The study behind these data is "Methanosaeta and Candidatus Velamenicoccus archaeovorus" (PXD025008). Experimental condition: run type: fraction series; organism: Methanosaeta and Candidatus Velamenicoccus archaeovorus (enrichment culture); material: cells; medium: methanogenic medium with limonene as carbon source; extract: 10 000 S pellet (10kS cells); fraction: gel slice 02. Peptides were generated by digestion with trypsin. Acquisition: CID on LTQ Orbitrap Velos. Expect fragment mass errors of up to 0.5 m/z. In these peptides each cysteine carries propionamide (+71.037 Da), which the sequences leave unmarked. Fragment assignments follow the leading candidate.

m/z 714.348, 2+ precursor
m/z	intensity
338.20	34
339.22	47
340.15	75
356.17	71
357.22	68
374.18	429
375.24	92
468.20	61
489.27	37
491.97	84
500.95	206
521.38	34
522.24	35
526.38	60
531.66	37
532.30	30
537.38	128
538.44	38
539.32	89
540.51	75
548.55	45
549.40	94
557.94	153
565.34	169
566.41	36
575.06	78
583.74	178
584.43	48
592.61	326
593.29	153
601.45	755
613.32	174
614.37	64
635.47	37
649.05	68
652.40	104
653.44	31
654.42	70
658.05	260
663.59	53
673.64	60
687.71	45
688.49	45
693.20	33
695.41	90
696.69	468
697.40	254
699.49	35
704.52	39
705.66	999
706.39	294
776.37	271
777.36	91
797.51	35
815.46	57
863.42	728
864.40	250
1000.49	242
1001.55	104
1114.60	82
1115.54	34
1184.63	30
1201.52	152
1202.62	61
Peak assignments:
* 338.20 = y2 +YR
* 526.38 = y4 +ST
* 613.32 = y5 +S
* 776.37 = y6 +Y
* 863.42 = y7 +S
* 1000.49 = y8 +H
* 500.95 = y8²⁺
* 1114.60 = y9 +N
* 557.94 = y9²⁺
* 1201.52 = y10 +S
* 601.45 = y10²⁺
* 658.05 = y11²⁺ +L
* 565.34 = b5
* 652.40 = b6 +S
* 815.46 = b7 +Y
* 491.97 = y8-H2O²⁺
* 635.47 = b6-NH3
* 797.51 = b7-H2O
* 537.38 = a5
* 705.66 = precursor-H2O²⁺
* 566.41 = b5 M+1
* 614.37 = y5 M+1
* 653.44 = b6 M+1
* 777.36 = y6 M+1
* 864.40 = y7 M+1
* 1001.55 = y8 M+1
* 1115.54 = y9 M+1
* 1202.62 = y10 M+1
Suggested sequence: LLSNHSYSSTYR
Confidence in the match: 99%
Molecular formula: C62H94N18O21 | Calculated mass: 1426.6841 Da | Residues whose order the peaks leave open: S9-T10, Y11-R12